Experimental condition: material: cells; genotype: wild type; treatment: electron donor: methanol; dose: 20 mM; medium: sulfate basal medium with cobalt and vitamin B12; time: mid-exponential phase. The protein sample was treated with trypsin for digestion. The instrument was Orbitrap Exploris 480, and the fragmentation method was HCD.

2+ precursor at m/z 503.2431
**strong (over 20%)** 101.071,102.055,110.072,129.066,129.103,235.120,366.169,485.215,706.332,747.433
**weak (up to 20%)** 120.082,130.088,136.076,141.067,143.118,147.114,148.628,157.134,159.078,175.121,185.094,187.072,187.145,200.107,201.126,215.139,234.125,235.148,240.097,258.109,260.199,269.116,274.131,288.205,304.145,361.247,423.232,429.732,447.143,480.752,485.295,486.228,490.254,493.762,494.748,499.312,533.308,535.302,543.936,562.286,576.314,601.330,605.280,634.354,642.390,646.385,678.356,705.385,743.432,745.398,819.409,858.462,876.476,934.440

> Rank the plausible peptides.
ADLTDDDLK, probability 99%

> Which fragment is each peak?
y1-H2O+ (129.103), y6+ (706.332), b2+ (187.072), y1+ (147.114), a2+ (159.078), y2+ (260.199), y7+ (819.409), y5+ (605.280), y1-NH3+ (130.088), y4+ (490.254), y8+ (934.440)

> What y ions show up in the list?
y1, y2, y4, y5, y6, y7 and y8.

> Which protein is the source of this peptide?
8-amino-7-ketopelargonate synthase (bioF, A0A4P6HJD4, Solidesulfovibrio carbinolicus), residues 369 to 377.

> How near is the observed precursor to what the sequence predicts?
The error is +5.4 ppm relative to the theoretical m/z of 503.2404.